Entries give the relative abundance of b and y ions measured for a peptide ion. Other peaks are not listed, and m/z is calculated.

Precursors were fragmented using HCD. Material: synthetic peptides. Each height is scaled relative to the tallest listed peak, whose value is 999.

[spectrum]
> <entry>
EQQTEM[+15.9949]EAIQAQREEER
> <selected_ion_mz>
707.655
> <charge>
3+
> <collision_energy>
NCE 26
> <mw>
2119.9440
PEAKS
- 175.119;21 y1
- 258.108;173 b2
- 304.162;47 y2
- 359.678;18 y5^2
- 386.167;47 b3
- 423.707;36 y6^2
- 433.204;11 y3
- 459.225;104 y7^2
- 487.215;13 b4
- 523.255;238 y8^2
- 562.247;3 y4
- 579.797;163 y9^2
- 615.315;246 y10^2
- 679.837;298 y11^2
- 753.354;707 y12^2
- 817.876;670 y13^2
- 868.399;999 y14^2
- 932.429;639 y15^2
- 996.458;4 y16^2

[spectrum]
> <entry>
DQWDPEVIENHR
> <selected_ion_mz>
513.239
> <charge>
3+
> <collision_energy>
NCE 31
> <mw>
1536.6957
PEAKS
- 175.119;121 y1
- 244.093;322 b2
- 278.135;16 y4^2
- 312.178;35 y2
- 334.677;54 y5^2
- 384.212;45 y6^2
- 426.221;156 y3
- 430.172;14 b3
- 448.733;26 y7^2
- 497.259;999 y8^2
- 545.199;32 b4
- 554.773;219 y9^2
- 555.263;509 y4
- 647.812;56 y10^2
- 668.347;563 y5
- 767.416;352 y6
- 771.294;21 b6
- 870.363;15 b7
- 896.458;142 y7
- 993.511;254 y8
- 1108.538;33 y9

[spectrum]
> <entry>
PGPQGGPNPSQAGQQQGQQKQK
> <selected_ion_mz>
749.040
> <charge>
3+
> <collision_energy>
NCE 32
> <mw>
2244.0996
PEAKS
- 147.113;389 y1
- 155.081;424 b2
- 275.171;380 y2
- 380.193;999 b4
- 403.266;386 y3
- 486.765;371 y8^2
- 531.325;420 y4
- 579.305;451 y10^2
- 614.823;359 y11^2
- 705.331;798 b8
- 716.405;773 y6
- 844.464;638 y7
- 876.443;318 y16^2
- 933.464;588 y18^2
- 972.522;438 y8
- 1157.602;779 y10
- 1228.639;564 y11

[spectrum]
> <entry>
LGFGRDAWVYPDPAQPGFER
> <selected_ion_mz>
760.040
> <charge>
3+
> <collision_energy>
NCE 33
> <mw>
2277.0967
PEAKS
- 171.113;15 b2
- 175.119;114 y1
- 226.119;21 y3^2
- 303.156;18 y5^2
- 304.162;39 y2
- 359.188;29 b7^2
- 451.230;257 y3
- 452.227;69 b8^2
- 501.761;56 b9^2
- 508.251;64 y4
- 557.270;111 y10^2
- 605.304;584 y5
- 638.801;62 y11^2
- 646.331;32 b6
- 717.368;62 b7
- 733.363;129 y6
- 804.400;96 y7
- 901.453;999 y8
- 903.447;385 b8
- 1002.516;470 b9
- 1016.480;86 y9
- 1052.500;26 b19^2
- 1113.532;366 y10
- 1165.579;271 b10
- 1276.596;52 y11
- 1377.659;97 b12

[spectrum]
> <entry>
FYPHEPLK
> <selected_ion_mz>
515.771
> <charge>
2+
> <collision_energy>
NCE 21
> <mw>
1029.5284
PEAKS
- 147.113;27 y1
- 260.197;2 y2
- 311.139;391 b2
- 312.179;10 y5^2
- 357.250;47 y3
- 360.706;999 y6^2
- 408.192;4 b3
- 442.237;77 y7^2
- 486.292;22 y4
- 545.251;11 b4
- 623.351;28 y5
- 674.293;18 b5
- 720.404;822 y6
- 771.346;2 b6
- 883.467;10 y7
- 884.430;21 b7

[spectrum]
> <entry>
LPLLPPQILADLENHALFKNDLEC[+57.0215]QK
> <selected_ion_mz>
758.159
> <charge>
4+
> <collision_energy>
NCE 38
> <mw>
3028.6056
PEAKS
- 147.113;76 y1
- 211.144;999 b2
- 275.171;82 y2
- 324.228;843 b3
- 435.202;322 y3
- 437.312;335 b4
- 517.750;21 y8^2
- 534.365;147 b5
- 564.245;152 y4
- 591.285;11 y9^2
- 631.418;62 b6
- 647.827;20 y10^2
- 658.651;12 y16^3
- 677.329;181 y5
- 682.330;18 y17^3
- 683.345;40 y11^2
- 751.875;46 y12^2
- 759.476;369 b7
- 792.356;100 y6
- 808.896;54 y13^2
- 832.757;36 y21^3
- 865.107;131 y22^3
- 872.560;143 b8
- 906.399;165 y7
- 929.959;69 y15^2
- 987.473;81 y16^2
- 1022.991;131 y17^2
- 1034.494;128 y8
- 1079.533;92 y18^2
- 1136.076;58 y19^2
- 1181.562;138 y9
- 1248.631;22 y21^2
- 1294.646;131 y10
- 1365.683;107 y11
- 1502.742;17 y12
- 1616.785;12 y13